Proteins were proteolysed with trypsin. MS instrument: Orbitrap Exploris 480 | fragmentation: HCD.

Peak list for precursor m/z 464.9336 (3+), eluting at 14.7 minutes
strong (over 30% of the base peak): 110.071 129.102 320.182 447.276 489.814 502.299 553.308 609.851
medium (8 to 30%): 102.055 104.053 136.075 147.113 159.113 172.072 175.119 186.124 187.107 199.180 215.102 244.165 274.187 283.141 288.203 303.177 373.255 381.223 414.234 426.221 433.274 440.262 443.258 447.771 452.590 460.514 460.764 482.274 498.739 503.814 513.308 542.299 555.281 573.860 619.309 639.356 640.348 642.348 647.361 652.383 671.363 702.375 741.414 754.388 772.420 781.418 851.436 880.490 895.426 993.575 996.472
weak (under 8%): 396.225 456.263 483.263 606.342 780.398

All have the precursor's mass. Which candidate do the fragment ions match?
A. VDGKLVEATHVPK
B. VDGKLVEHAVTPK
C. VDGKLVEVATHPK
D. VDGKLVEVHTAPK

Select C (VDGKLVEVATHPK).

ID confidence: 0.99
Peak identities: y(1) at 147.113; y(2) at 244.165; y(3) at 381.223; y(4) at 482.274; y(5) at 553.308; y(6) at 652.383; y(7) at 781.418; y(8) at 880.490; y(9) at 993.575; y(12)++ at 647.361; b(2) at 215.102; b(5) at 513.308; b(7) at 741.414; b(9)++ at 456.263; y(1)-H2O at 129.102; a(2) at 187.107; int(DGKL) at 414.234; imm(E) at 102.055; imm(H) at 110.071